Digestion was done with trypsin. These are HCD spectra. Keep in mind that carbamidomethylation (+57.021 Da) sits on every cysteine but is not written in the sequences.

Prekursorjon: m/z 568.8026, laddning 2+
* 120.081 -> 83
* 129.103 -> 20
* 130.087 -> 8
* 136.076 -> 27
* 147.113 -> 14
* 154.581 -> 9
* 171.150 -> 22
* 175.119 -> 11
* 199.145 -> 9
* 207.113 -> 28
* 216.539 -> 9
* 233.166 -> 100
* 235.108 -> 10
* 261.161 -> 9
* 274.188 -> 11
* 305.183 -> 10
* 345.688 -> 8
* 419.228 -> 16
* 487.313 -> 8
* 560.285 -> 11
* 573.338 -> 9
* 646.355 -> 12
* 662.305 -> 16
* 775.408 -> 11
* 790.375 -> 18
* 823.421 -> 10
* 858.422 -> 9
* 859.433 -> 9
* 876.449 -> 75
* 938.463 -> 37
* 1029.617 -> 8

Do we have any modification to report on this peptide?
Negative.

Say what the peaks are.
y1 +K 147.11
y3 +AS 305.18
y4 +N 419.23
y6 +NL 646.36
y7 +E 775.41
y8 +T 876.45
b2 +FI 261.16
y1-H2O 129.10
y1-NH3 130.09
a2 233.17
precursor-NH3 2+ 560.29
imm(F) 120.08

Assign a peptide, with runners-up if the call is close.
FITENLNASK
Conf.: 0.99

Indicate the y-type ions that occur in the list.
y1, y3, y4, y6, y7 and y8.

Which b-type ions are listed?
b2.

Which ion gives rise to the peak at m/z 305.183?
The m/z 305.183 peak is y3, meaning the last 3 residues (ASK), charge 1+.

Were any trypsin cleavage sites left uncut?
It has none.